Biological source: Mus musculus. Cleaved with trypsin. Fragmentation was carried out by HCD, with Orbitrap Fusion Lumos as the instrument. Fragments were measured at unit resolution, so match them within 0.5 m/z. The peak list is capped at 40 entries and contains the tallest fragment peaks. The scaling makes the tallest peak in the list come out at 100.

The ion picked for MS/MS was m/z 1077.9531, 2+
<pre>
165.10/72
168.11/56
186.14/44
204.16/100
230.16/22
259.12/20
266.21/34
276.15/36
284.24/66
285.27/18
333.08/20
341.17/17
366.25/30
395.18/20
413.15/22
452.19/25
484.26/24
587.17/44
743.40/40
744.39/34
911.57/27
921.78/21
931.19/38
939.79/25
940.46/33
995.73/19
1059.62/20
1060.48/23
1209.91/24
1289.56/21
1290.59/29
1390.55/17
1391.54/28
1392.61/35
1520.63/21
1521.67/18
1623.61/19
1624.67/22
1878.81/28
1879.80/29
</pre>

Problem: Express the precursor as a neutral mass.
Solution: The m/z less the proton mass (1.00728), all multiplied by 2, is 2153.892 Da.

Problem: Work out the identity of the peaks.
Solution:
* 284.24 = y2 +HK
* 484.26 = y4 +AE
* 587.17 = y5 +C
* 743.40 = y7 +GV
* 1060.48 = y10 +TCL
* 1392.61 = y13 +TCQ
* 1521.67 = y14 +E
* 1624.67 = y15 +C
* 1879.80 = y18 +GPT
* 940.46 = y18^2+
* 276.15 = b2 +FQ
* 333.08 = b3 +G
* 266.21 = y2-18
* 395.18 = y3-18
* 259.12 = b2-17
* 413.15 = b4-17 or y3

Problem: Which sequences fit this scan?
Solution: FQGPTCETCQTCLGVCAEHK 99%

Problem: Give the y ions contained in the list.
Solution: y2, y4, y5, y7, y10, y13, y14, y15 and y18.

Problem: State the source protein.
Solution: Integrin beta-1 (Itgb1, P09055), residues 625 to 644.